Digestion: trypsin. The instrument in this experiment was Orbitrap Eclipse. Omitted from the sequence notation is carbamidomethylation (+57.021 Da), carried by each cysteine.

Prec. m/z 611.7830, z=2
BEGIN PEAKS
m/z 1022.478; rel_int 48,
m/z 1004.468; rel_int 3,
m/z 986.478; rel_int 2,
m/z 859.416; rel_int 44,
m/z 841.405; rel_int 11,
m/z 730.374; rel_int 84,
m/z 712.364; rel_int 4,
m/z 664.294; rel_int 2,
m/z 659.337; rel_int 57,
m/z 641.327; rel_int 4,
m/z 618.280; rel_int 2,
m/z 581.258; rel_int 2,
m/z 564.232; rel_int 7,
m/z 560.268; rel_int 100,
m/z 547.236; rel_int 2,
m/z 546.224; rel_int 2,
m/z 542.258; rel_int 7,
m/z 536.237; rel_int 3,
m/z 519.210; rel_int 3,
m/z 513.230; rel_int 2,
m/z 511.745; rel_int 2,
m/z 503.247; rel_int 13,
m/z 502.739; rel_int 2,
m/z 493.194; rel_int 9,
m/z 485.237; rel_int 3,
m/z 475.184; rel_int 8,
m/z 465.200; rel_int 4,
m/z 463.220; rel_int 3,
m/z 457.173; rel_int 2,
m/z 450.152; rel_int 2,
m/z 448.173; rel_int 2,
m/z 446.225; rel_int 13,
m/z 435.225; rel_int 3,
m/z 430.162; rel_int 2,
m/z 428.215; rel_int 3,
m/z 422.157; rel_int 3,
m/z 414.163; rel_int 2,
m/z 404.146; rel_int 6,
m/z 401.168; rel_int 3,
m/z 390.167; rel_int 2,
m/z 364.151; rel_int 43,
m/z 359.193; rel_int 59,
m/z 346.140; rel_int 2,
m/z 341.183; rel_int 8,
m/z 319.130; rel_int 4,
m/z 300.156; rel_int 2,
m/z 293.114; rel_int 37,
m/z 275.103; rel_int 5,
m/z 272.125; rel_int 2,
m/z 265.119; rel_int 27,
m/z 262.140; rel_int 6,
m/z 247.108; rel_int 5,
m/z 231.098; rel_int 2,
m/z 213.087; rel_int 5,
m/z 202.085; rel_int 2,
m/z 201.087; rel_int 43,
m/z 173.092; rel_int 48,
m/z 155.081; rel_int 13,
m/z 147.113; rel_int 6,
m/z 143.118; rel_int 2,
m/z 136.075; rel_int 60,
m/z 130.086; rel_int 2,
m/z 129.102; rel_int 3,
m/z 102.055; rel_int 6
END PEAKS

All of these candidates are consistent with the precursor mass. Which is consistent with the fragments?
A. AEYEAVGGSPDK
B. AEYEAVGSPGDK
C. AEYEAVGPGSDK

A. Per candidate, the matched b and y ions number 15 for A, 13 for B and 13 for C.

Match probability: 99%
Peak annotations: 102.06 = imm(E), 129.10 = y1-H2O, 130.09 = y1-NH3, 136.08 = imm(Y), 147.11 = y1, 173.09 = a2, 201.09 = b2, 213.09 = PD internal, 262.14 = y2, 265.12 = EY-CO internal, 272.13 = y6-NH3++, 275.10 = EY-H2O internal, 293.11 = EY internal, 300.16 = EAV internal, 341.18 = y3-H2O, 346.14 = b3-H2O, 359.19 = y3, 364.15 = b3, 404.15 = EYE-H2O internal, 422.16 = EYE internal, 428.22 = y4-H2O, 446.23 = y4, 463.22 = YEAV internal, 465.20 = a4, 475.18 = b4-H2O, 485.24 = y5-H2O, 493.19 = b4, 502.74 = y10-H2O++, 503.25 = y5, 511.75 = y10++, 536.24 = a5, 542.26 = y6-H2O, 546.22 = b5-H2O, 560.27 = y6, 564.23 = b5, 641.33 = y7-H2O, 659.34 = y7, 712.36 = y8-H2O, 730.37 = y8, 841.41 = y9-H2O, 859.42 = y9, 1004.47 = y10-H2O, 1022.48 = y10